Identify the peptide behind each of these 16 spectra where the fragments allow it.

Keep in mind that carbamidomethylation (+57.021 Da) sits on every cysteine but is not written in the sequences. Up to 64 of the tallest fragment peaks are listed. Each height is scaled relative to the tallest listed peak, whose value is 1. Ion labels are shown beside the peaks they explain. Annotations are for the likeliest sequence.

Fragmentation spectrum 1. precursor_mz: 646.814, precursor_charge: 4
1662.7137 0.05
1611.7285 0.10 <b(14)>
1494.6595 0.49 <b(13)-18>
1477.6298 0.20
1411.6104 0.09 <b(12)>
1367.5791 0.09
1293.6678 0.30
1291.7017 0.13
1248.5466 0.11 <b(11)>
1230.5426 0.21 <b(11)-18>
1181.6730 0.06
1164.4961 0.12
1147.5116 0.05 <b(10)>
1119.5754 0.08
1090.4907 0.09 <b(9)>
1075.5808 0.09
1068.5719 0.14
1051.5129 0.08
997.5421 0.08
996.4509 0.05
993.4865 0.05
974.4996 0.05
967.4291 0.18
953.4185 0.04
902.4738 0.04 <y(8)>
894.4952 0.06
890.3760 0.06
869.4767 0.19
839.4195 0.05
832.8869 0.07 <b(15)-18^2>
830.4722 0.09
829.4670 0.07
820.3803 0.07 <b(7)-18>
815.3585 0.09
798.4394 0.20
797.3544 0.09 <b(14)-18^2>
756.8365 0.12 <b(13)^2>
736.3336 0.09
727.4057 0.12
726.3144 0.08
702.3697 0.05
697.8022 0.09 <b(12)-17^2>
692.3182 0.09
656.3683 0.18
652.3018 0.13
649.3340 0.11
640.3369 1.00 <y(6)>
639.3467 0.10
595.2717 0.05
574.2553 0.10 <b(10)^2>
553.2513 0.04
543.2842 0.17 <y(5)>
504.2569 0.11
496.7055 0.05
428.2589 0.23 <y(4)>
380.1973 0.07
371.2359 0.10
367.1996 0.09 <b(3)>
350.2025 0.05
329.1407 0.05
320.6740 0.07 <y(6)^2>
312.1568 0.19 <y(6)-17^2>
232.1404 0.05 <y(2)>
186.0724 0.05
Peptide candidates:
1) KTHIQDN(+0.98)HDGTYTVAYVPDVPGR | 0.80
2) KTHIQ(+0.98)DNHDGTYTVAYVPDVPGR | 0.15
The doubt is over which residue is modified.

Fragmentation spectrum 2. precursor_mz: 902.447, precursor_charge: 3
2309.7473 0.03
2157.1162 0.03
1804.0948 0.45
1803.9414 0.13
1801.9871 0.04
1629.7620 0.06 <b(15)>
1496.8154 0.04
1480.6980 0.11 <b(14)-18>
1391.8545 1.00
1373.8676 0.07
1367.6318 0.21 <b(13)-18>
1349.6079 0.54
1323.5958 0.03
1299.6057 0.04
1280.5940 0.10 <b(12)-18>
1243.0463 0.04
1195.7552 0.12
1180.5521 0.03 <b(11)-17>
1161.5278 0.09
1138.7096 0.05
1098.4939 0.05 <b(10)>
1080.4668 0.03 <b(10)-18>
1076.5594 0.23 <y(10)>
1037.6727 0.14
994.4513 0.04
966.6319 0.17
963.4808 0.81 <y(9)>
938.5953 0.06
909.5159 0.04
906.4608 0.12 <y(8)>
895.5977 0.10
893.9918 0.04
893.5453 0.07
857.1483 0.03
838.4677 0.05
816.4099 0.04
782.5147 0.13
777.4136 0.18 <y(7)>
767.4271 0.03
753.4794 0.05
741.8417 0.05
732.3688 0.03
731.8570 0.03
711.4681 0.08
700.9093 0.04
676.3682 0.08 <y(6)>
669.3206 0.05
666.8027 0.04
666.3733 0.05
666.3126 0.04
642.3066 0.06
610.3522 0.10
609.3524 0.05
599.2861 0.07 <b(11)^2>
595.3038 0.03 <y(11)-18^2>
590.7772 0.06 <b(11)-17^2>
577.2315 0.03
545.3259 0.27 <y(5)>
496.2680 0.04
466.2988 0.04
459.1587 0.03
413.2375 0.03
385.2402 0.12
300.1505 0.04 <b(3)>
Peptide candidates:
1) GLQ(+0.98)VVEH(+15.99)ACSVTSLMLGETMPSITK | 0.90
Explained intensity: 35%
Backbone bonds with an ion: 9 of 24

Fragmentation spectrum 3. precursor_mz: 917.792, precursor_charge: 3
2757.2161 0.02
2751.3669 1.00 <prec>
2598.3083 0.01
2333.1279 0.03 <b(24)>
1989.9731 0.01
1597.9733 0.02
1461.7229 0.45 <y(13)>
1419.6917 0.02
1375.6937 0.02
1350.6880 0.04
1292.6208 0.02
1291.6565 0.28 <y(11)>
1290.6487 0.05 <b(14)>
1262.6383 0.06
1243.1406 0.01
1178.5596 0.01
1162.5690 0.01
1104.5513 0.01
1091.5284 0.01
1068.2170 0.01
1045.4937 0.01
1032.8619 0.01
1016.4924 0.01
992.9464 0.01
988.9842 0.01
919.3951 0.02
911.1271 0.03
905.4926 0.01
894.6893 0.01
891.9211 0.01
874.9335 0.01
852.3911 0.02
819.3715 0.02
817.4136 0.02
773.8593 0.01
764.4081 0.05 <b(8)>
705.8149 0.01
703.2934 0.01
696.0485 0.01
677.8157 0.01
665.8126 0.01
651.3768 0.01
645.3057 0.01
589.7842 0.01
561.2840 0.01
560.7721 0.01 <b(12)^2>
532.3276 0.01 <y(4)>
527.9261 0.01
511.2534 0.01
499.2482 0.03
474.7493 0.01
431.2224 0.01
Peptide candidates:
1) GPP(+15.99)GRP(+15.99)GLP(+15.99)GADGLP(+15.99)GPP(+15.99)GTM(+15.99)LMLPFR | 0.25
2) GPP(+15.99)GRP(+15.99)GLP(+15.99)GADGLP(+15.99)GP(+15.99)P(+15.99)GTMLMLPFR | 0.10
The doubt is over which residue is modified.

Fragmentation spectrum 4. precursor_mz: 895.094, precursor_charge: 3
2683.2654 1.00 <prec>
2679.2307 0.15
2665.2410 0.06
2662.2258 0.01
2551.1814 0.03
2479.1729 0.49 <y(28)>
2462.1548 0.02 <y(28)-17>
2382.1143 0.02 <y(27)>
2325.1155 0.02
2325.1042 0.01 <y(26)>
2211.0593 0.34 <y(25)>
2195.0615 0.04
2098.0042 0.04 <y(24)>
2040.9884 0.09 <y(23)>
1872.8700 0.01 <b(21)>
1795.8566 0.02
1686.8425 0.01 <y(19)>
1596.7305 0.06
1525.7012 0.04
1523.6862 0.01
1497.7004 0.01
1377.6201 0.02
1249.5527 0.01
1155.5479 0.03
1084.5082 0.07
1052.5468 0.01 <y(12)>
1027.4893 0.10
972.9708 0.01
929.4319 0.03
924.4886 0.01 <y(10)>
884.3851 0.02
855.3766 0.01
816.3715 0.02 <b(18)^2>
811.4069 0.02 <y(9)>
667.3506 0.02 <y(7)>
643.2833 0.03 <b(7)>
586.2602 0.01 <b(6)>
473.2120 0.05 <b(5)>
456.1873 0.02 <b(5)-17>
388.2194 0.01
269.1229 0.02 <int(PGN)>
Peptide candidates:
1) GFPGNP(+15.99)GPP(+15.99)GSP(+15.99)GAAGHQGAIGSP(+15.99)GPAGPR | 0.30

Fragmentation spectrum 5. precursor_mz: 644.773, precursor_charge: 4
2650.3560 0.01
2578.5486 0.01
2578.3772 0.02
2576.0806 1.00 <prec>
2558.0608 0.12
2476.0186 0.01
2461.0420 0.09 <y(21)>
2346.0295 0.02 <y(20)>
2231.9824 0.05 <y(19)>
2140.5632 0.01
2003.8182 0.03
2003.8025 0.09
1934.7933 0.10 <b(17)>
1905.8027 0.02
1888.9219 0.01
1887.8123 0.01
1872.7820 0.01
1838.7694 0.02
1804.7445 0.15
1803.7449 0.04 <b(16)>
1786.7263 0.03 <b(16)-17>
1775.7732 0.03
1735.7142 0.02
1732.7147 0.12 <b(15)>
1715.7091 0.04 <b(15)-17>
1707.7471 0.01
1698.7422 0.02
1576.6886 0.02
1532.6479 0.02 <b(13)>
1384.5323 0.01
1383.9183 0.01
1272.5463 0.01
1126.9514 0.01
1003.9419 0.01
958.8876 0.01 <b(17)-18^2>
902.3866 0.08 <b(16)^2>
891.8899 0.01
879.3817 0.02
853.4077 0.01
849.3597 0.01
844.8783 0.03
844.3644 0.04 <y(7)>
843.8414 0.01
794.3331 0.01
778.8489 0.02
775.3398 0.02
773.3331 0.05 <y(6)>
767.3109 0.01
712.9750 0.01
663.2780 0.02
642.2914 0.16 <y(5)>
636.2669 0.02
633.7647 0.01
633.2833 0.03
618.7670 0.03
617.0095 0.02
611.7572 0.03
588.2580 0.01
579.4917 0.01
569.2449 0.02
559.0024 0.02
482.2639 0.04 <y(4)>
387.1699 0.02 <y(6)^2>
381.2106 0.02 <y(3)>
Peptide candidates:
1) DDNPSLPPFERPEAEAMCTSFK with a calcium ion in place of two protons (+37.947 Da) (unlocalised) | 0.40

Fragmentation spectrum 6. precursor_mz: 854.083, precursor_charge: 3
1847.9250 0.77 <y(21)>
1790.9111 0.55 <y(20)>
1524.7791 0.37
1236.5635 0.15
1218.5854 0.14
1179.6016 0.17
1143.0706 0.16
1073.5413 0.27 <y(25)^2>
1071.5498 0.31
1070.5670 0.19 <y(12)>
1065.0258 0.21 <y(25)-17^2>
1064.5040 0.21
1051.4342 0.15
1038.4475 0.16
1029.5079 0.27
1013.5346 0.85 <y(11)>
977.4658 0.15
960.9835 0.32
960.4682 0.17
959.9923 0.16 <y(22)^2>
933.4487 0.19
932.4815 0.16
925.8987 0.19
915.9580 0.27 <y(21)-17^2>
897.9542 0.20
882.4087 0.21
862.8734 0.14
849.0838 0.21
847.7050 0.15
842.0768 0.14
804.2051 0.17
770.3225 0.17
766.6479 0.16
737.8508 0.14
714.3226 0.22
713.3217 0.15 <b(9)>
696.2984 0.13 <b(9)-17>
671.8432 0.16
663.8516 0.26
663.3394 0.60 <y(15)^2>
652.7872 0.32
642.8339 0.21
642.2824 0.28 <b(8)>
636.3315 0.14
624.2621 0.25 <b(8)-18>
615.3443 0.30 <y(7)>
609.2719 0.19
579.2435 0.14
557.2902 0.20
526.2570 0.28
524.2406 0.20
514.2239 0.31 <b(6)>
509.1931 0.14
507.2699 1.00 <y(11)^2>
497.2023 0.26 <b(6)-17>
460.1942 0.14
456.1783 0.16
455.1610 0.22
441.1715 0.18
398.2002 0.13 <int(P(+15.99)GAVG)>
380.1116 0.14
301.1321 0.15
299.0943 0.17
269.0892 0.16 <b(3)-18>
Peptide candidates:
1) GNDGAVGAAGPP(+15.99)GPTGPTGPPGFP(+15.99)GAVGAK | 0.30

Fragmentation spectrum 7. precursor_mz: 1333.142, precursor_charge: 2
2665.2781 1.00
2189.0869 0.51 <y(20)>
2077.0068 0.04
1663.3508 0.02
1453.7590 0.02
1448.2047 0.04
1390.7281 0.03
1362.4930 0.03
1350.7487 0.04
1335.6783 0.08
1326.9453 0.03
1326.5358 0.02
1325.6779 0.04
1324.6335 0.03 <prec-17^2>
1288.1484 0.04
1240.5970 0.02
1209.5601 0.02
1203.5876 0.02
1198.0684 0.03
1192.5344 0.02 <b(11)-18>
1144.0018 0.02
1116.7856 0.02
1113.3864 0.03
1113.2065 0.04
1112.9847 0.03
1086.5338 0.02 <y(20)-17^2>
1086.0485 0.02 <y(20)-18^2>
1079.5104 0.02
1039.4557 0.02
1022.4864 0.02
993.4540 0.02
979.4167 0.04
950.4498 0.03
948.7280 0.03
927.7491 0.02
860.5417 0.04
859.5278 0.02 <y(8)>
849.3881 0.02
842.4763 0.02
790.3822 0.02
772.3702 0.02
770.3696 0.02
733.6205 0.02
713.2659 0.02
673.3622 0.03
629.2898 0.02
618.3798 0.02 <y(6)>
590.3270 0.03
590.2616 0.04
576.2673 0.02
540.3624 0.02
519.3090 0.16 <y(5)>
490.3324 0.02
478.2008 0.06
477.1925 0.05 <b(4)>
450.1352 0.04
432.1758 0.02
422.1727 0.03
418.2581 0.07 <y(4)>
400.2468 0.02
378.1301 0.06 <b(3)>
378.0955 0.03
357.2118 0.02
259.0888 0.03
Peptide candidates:
1) N(+0.98)DFVPVFESSSNSM(+15.99)TFQIVTGLTK | 0.65
2) N(+0.98)DFVP(+15.99)VFESSSNSMTFQIVTGLTK | 0.20
The doubt is over which residue is modified.

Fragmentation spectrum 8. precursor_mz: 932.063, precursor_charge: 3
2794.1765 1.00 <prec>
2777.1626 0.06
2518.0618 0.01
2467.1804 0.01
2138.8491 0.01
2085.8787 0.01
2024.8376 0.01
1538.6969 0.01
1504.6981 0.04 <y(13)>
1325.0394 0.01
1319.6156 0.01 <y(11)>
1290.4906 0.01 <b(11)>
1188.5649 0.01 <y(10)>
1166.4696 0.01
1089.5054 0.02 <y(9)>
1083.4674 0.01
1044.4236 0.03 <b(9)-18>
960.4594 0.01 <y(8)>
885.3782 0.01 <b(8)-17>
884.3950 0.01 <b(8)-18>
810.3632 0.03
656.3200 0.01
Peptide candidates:
1) M(+15.99)VANQLDNCMN(-17.03)GQMVEHLMDSVMK | 0.15
2) M(+15.99)VAN(-17.03)QLDNCMNGQMVEHLMDSVMK | 0.10
3) M(+15.99)VANQLDN(-17.03)CMNGQMVEHLMDSVMK | 0.05
4) M(+15.99)VANQ(-17.03)LDNCMNGQMVEHLMDSVMK | 0.05
The doubt is over which residue is modified.

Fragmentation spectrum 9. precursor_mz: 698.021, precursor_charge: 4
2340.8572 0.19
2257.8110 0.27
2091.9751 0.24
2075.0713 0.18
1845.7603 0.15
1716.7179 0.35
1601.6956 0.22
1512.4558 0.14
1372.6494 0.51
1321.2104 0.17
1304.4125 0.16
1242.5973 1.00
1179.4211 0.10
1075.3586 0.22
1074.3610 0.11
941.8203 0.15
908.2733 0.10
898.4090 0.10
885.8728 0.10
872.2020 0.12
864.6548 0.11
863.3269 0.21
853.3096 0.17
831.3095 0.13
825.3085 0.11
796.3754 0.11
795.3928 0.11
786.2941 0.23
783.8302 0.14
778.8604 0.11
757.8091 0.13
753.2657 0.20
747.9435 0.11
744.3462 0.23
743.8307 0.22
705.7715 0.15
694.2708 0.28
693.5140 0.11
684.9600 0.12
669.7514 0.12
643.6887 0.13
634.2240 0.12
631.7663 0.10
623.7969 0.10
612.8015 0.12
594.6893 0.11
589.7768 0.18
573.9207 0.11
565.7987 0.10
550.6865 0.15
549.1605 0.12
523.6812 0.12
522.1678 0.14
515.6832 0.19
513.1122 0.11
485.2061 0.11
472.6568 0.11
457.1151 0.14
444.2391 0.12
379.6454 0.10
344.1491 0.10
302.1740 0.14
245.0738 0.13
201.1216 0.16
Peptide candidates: unidentified

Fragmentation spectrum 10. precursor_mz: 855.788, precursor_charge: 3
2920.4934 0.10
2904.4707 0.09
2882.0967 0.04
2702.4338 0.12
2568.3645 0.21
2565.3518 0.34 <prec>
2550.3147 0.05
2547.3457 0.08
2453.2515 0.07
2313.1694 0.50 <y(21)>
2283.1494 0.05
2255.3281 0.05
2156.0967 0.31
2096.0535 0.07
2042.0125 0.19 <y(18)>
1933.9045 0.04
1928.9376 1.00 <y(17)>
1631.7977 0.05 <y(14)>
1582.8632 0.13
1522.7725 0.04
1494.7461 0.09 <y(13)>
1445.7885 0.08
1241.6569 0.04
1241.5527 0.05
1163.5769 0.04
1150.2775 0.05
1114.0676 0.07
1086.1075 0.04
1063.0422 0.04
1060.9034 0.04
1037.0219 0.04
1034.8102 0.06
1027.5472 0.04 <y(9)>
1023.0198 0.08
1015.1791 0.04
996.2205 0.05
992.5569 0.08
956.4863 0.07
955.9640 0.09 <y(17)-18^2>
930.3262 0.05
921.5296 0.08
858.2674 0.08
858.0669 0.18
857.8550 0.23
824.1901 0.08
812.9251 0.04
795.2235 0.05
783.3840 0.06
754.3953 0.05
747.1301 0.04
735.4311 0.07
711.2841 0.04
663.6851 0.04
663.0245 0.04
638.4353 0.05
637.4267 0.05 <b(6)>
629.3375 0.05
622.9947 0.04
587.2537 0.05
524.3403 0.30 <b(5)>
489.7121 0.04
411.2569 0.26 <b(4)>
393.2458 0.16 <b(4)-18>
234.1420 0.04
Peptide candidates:
1) (+26.02)-LLSALLPAEHCGIHTGSLFFIDK | 0.40

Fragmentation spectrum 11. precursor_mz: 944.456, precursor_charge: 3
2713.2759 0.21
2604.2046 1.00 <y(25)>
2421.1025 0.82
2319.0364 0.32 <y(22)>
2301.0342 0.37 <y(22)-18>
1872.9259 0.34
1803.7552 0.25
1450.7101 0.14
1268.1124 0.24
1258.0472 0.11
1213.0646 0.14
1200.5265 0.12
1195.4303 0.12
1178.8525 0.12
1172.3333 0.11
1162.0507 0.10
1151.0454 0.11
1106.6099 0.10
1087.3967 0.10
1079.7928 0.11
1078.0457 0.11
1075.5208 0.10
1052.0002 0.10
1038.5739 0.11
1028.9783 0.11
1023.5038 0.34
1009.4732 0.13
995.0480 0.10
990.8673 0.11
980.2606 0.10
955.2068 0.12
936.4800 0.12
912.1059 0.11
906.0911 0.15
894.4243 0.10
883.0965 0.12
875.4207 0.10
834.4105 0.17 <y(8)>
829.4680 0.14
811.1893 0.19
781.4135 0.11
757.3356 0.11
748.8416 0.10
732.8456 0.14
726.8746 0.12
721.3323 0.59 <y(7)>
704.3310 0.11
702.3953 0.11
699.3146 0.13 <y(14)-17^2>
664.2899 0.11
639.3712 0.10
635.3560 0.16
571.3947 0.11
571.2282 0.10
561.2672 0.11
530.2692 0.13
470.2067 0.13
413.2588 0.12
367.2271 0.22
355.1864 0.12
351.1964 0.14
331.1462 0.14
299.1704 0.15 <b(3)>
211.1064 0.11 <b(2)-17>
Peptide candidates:
1) VQALTTDSMLEDLGIAESTIAEETSGK with a sodium ion in place of a proton (+21.982 Da); the site is not settled | 0.40

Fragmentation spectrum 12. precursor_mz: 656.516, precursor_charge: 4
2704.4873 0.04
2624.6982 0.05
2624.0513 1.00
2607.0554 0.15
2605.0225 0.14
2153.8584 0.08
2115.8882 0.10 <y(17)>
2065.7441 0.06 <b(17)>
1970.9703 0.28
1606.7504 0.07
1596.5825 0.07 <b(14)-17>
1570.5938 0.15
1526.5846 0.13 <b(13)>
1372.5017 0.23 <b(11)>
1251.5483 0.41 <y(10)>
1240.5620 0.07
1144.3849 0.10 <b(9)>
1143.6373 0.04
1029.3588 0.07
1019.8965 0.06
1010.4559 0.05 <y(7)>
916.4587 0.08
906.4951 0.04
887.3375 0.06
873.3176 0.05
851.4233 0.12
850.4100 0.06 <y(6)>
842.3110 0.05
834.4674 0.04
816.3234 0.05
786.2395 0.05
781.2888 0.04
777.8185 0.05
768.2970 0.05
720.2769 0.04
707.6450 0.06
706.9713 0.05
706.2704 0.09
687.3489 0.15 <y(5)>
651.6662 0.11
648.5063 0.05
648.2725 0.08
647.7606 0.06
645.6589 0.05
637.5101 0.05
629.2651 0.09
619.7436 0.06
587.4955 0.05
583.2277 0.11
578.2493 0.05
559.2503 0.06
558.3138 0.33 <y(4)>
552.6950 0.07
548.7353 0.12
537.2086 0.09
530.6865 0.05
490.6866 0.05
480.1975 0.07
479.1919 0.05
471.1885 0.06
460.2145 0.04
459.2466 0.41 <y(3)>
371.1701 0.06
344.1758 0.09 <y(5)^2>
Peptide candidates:
1) DYNDPCLLDVEPGSCYEVHFR plus a calcium ion in place of two protons (+37.947 Da), site not determined | 0.40

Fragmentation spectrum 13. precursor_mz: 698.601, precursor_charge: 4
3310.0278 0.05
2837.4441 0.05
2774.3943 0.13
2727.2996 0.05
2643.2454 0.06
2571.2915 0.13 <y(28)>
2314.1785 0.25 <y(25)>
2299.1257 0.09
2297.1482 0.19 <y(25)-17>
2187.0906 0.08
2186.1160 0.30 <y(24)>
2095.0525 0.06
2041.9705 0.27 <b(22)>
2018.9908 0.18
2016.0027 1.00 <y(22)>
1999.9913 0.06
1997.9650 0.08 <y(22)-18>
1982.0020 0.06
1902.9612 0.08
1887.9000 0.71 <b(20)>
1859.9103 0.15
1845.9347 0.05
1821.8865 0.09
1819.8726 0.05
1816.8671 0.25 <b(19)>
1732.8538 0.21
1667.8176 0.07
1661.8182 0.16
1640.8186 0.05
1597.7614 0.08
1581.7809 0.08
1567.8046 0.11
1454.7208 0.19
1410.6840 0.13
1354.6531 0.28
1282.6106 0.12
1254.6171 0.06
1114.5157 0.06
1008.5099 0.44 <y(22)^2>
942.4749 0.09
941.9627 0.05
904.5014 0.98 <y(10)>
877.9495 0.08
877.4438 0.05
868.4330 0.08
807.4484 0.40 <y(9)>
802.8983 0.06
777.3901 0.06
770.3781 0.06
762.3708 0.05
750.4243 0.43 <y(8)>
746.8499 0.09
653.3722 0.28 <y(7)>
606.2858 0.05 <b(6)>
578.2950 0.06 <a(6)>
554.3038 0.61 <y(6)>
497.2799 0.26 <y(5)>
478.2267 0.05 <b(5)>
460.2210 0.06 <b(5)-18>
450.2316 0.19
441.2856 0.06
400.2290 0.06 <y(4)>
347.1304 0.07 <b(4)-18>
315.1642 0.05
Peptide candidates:
1) GYSGLQGLPGLAGLHGDQGAPGPVGPAGPR and a potassium ion in place of a proton (+37.956 Da), position not fixed by the fragments | 0.40

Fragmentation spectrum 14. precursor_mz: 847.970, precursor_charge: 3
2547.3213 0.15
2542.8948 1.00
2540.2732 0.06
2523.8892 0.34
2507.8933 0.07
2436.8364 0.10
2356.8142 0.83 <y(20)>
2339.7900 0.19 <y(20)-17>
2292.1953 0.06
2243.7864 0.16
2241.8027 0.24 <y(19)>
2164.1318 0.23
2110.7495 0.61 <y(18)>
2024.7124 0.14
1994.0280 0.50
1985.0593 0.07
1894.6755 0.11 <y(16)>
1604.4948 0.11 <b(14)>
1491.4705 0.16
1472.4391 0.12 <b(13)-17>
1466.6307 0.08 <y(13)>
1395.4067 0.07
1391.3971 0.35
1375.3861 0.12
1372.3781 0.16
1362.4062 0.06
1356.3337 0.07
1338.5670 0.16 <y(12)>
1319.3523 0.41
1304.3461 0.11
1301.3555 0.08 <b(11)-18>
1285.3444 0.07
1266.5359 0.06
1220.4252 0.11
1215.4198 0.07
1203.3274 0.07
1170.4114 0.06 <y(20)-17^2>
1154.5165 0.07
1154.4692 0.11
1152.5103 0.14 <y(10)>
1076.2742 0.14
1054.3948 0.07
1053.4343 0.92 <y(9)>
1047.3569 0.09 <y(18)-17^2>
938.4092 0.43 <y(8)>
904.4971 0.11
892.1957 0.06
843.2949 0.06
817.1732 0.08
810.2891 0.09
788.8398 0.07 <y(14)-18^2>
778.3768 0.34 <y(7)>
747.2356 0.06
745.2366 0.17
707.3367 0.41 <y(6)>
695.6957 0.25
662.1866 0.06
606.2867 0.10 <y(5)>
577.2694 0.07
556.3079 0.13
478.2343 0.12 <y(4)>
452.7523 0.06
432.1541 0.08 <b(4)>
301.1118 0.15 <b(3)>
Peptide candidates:
1) NADMSEDM(+15.99)QQDAVDCATQAMEK with a calcium ion in place of two protons (+37.947 Da) (unlocalised) | 0.85

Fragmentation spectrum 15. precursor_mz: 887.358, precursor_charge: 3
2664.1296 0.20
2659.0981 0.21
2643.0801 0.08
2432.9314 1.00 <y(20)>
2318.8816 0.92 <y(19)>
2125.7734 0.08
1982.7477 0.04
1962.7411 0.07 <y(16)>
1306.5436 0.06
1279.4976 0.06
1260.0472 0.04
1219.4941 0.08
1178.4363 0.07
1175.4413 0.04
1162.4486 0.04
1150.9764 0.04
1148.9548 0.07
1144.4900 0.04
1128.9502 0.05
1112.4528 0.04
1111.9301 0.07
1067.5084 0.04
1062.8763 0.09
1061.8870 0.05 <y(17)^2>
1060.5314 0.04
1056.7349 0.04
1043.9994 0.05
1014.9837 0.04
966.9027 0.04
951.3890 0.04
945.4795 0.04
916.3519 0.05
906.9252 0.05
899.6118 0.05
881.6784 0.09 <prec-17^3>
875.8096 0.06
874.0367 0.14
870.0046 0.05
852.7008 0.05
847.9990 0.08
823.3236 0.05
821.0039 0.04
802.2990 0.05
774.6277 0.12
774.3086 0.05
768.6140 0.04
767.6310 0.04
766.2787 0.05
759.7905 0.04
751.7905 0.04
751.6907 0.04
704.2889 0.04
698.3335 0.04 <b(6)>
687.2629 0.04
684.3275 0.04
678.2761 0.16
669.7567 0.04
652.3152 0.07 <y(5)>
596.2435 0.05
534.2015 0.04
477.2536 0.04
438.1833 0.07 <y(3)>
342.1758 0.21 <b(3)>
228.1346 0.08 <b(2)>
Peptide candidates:
1) NLNPVCGTDM(+15.99)NTYSNECTLCMK with a sodium ion in place of a proton (+21.982 Da) (unlocalised) | 0.40

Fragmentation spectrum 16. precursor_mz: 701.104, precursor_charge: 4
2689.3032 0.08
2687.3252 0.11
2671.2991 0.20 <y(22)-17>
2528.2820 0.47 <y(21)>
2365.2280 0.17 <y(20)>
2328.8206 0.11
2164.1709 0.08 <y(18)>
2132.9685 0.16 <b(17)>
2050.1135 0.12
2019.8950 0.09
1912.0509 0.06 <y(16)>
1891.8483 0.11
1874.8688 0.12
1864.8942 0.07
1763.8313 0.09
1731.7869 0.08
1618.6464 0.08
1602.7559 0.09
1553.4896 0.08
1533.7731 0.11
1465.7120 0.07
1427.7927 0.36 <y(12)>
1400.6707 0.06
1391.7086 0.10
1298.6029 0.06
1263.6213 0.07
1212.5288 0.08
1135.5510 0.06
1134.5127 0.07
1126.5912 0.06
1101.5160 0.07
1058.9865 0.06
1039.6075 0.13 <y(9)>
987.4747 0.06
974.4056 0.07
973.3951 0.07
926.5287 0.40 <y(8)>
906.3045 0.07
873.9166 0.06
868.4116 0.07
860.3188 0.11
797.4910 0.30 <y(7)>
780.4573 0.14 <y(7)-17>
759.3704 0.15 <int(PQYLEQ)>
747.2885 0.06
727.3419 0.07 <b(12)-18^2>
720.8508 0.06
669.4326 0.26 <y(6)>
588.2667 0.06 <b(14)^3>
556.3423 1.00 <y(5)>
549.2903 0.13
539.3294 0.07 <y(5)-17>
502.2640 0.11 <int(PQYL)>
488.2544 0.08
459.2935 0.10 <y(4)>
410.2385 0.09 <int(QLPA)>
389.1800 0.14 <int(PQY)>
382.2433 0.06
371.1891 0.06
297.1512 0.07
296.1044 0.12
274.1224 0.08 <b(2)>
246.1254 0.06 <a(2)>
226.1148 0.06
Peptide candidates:
1) LCYNSN(+0.98)HENLKPQYLEQLPAQLK | 0.35
2) LCYN(+0.98)SNHENLKPQYLEQLPAQLK | 0.30
3) LCYNSNHEN(+0.98)LKPQYLEQLPAQLK | 0.25
4) LCYNSNHENLKPQYLEQLPAQLK via the M+1 peak | 0.05

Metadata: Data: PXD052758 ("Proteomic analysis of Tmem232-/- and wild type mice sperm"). Source organism: Mus musculus. Digestion: trypsin. MS instrument: timsTOF Pro. Processing: isotope clusters collapsed and converted to charge 1; other peaks left as measured.